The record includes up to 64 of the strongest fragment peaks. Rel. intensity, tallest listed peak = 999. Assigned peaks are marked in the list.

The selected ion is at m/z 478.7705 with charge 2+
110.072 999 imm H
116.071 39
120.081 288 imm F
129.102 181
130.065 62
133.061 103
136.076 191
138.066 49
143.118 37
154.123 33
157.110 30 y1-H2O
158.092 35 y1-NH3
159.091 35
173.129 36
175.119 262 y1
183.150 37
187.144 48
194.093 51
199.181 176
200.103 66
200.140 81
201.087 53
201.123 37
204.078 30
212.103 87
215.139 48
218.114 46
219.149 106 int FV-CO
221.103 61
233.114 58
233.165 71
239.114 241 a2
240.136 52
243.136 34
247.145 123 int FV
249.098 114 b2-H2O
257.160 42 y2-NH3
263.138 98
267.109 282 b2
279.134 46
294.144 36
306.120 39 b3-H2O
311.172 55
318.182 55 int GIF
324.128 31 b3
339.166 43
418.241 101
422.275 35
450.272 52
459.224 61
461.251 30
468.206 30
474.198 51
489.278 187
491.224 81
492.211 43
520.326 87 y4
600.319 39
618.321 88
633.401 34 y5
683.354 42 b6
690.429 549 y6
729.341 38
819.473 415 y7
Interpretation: HEGIFVVR
Est. probability: 0.99
Mods: none
Molecular formula: C44H69N13O11
Calculated mass: 955.5240 Da
Explained intensity: 56%
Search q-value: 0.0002
Neutral mass: 955.526 Da
Residues the ladder does not order: F5-V6

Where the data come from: Protein digestion was performed with trypsin. Mass spectrometer: Q Exactive. Fragmentation method: HCD.